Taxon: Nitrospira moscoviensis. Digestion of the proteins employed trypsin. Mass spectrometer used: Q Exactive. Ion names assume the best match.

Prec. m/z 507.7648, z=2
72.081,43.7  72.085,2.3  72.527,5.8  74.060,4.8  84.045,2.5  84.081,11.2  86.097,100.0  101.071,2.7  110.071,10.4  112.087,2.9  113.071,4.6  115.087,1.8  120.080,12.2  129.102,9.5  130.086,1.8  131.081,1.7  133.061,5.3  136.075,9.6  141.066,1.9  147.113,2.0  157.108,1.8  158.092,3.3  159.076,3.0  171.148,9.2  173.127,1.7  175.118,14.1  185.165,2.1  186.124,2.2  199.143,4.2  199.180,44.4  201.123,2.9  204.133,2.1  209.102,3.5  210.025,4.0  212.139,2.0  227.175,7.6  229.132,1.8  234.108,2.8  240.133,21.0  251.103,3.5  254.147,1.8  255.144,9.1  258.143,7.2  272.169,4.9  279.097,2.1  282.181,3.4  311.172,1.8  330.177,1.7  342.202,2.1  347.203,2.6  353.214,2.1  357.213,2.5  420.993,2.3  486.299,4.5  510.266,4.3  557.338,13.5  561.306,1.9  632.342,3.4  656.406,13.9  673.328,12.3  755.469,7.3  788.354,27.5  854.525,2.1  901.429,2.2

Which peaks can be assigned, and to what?
175.12 (y1 +R) | 347.20 (y3 +TA) | 510.27 (y4 +Y) | 673.33 (y5 +Y) | 788.35 (y6 +D) | 901.43 (y7 +I) | 227.18 (b2 +LI) | 342.20 (b3 +D) | 157.11 (y1-H2O) | 158.09 (y1-NH3) | 330.18 (y3-NH3) | 199.18 (a2) | 251.10 (DY-CO internal) | 279.10 (DY internal) | 74.06 (imm T) | 86.10 (imm L/I) | 112.09 (imm R-NH3) | 136.08 (imm Y)

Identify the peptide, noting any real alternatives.
LIDYYTAR
Conf.: 99%
Further peaks fit a co-eluting peptide: GTVVVATLPR, 2+, precursor 506.81. Ions: 159.08 (b2) | 258.14 (b3) | 272.17 (y2) | 357.21 (b4) | 486.30 (y4) | 557.34 (y5) | 656.41 (y6) | 755.47 (y7)